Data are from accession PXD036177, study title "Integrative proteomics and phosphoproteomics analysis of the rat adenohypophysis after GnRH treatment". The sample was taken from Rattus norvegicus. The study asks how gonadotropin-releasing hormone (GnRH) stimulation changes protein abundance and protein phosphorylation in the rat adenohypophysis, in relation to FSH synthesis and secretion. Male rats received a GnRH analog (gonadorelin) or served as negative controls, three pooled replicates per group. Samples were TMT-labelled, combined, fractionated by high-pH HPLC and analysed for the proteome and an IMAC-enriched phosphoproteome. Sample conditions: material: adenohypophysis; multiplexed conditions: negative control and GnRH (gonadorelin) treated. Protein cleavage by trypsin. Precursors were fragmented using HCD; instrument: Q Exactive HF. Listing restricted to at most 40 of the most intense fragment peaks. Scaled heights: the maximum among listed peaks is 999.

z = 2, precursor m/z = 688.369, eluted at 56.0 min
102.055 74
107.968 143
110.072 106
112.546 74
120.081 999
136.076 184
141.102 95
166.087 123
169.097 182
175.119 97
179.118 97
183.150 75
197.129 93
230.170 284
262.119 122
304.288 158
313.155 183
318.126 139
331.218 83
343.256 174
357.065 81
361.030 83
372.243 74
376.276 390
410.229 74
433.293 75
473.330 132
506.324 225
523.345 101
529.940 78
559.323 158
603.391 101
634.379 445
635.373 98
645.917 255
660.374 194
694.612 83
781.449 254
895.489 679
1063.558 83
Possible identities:
- [+229.1629]-LYQFNPAFF - 99%
Monoisotopic mass: 1374.7175 Da
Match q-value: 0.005
Source protein: Eukaryotic translation initiation factor 3 subunit K (Eif3k, A0A8I6AIB7)
Taxon: Rattus norvegicus
Neutral mass: 1374.723 Da
Termini: one end was not made by the enzyme
Order not fixed by the main ion series: P6-A7
Peaks accounted for: imm F 120.08; imm Y 136.08; int PA-CO 141.10; y(1) 166.09; int PA 169.10; tag ion 230.17; int FN 262.12; y(2) 313.16; b(1) 343.26; b(2) 506.32; b(3) 634.38; b(4) 781.45; b(5) 895.49